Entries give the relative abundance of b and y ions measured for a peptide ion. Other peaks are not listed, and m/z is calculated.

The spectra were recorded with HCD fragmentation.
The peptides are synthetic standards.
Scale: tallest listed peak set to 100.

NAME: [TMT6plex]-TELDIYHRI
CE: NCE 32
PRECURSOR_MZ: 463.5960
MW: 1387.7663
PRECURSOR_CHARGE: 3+
132.102(2.0) <y1+>
213.135(10.0) <y3++>
288.203(9.0) <y2+>
294.666(13.0) <y4++>
331.218(6.0) <b1+>
351.208(7.0) <y5++>
408.722(3.0) <y6++>
425.262(51.0) <y3+>
460.260(45.0) <b2+>
465.264(1.0) <y7++>
573.345(20.0) <b3+>
588.325(67.0) <y4+>
688.371(100.0) <b4+>
701.409(12.0) <y5+>
801.456(15.0) <b5+>
816.436(14.0) <y6+>
964.519(2.0) <b6+>
END

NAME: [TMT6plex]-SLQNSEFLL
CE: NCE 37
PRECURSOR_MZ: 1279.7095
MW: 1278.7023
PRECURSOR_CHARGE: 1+
317.202(100.0) <b1+>
430.286(69.0) <b2+>
558.345(77.0) <b3+>
672.388(54.0) <b4+>
759.420(46.0) <b5+>
888.462(84.0) <b6+>
1035.531(29.0) <b7+>
1148.615(5.0) <b8+>
END

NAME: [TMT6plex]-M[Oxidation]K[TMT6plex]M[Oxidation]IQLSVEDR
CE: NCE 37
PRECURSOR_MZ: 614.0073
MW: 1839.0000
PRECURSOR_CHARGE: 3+
175.119(100.0) <y1+>
290.146(62.0) <y2+>
367.735(3.0) <b2++>
377.206(2.0) <b1+>
419.188(3.0) <y3+>
441.253(4.0) <b3++>
518.257(5.0) <y4+>
561.824(8.0) <b5++>
605.289(18.0) <y5+>
618.366(7.0) <b6++>
661.882(7.0) <b7++>
711.417(5.0) <b8++>
718.373(19.0) <y6+>
732.408(12.0) <y10++>
775.938(3.0) <b9++>
833.451(5.0) <b10++>
846.432(20.0) <y7+>
959.516(12.0) <y8+>
END

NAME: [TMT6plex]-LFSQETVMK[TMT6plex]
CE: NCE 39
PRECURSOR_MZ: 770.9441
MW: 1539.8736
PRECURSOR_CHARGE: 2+
343.254(100.0) <b1+>
376.276(67.0) <y1+>
490.323(41.0) <b2+>
507.316(57.0) <y2+>
577.355(22.0) <b3+>
606.385(21.0) <y3+>
705.413(20.0) <b4+>
707.432(27.0) <y4+>
834.456(29.0) <b5+>
836.475(15.0) <y5+>
935.504(24.0) <b6+>
964.534(8.0) <y6+>
1034.572(16.0) <b7+>
1051.566(13.0) <y7+>
1165.612(6.0) <b8+>
1198.634(14.0) <y8+>
END

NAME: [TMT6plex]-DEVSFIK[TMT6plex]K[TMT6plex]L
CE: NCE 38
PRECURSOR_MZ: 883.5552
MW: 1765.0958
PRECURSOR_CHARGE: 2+
345.197(67.0) <b1+>
474.240(100.0) <b2+>
480.355(9.0) <y4++>
489.360(45.0) <y2+>
553.889(9.0) <y5++>
573.308(47.0) <b3+>
597.405(16.0) <y6++>
639.379(17.0) <b7++>
646.939(16.0) <y7++>
660.340(45.0) <b4+>
711.460(48.0) <y8++>
807.409(41.0) <b5+>
818.008(48.0) <b8++>
846.618(51.0) <y3+>
920.493(36.0) <b6+>
959.702(25.0) <y4+>
1106.770(16.0) <y5+>
1193.802(45.0) <y6+>
1277.751(20.0) <b7+>
1292.871(19.0) <y7+>
1421.913(13.0) <y8+>
END

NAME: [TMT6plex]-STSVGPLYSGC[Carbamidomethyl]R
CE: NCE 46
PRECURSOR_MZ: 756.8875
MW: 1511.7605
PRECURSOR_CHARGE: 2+
175.119(48.0) <y1+>
317.202(38.0) <b1+>
335.150(7.0) <y2+>
392.171(13.0) <y3+>
418.250(32.0) <b2+>
479.203(14.0) <y4+>
505.282(76.0) <b3+>
604.350(28.0) <b4+>
642.266(11.0) <y5+>
661.372(100.0) <b5+>
755.350(3.0) <y6+>
758.425(7.0) <b6+>
852.403(8.0) <y7+>
871.509(13.0) <b7+>
909.425(16.0) <y8+>
1008.493(6.0) <y9+>
1034.572(1.0) <b8+>
1095.525(6.0) <y10+>
1196.573(4.0) <y11+>
END

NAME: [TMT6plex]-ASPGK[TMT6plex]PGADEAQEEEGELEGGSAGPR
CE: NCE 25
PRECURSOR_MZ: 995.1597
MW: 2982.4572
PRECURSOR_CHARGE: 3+
175.119(2.0) <y1+>
272.172(3.0) <y2+>
301.207(16.0) <b1+>
329.193(6.0) <y3+>
388.239(20.0) <b2+>
400.230(3.0) <y4+>
450.289(34.0) <b5++>
487.262(2.0) <y5+>
498.816(1.0) <b6++>
527.326(3.0) <b7++>
542.314(2.0) <b4+>
544.284(4.0) <y6+>
562.845(9.0) <b8++>
601.305(29.0) <y7+>
620.359(100.0) <b9++>
684.880(26.0) <b10++>
720.398(16.0) <b11++>
730.348(9.0) <y8+>
784.428(22.0) <b12++>
843.432(15.0) <y9+>
848.949(27.0) <b13++>
899.571(8.0) <b5+>
913.470(23.0) <b14++>
972.474(6.0) <y10+>
977.992(33.0) <b15++>
1006.502(7.0) <b16++>
1029.496(22.0) <y11+>
1042.954(6.0) <y21++>
1071.024(18.0) <b17++>
1127.566(9.0) <b18++>
1158.539(11.0) <y12+>
1192.087(18.0) <b19++>
1220.598(3.0) <b20++>
1221.583(3.0) <y22++>
1239.710(1.0) <b9+>
1249.108(1.0) <b21++>
1250.094(3.0) <y23++>
1287.581(9.0) <y13+>
1292.624(2.0) <b22++>
1298.620(12.0) <y24++>
1328.143(3.0) <b23++>
1342.136(9.0) <y25++>
1356.654(3.0) <b24++>
1405.180(4.0) <b25++>
1416.624(9.0) <y14+>
1439.789(1.0) <b11+>
1544.682(3.0) <y15+>
1615.719(6.0) <y16+>
1744.762(11.0) <y17+>
END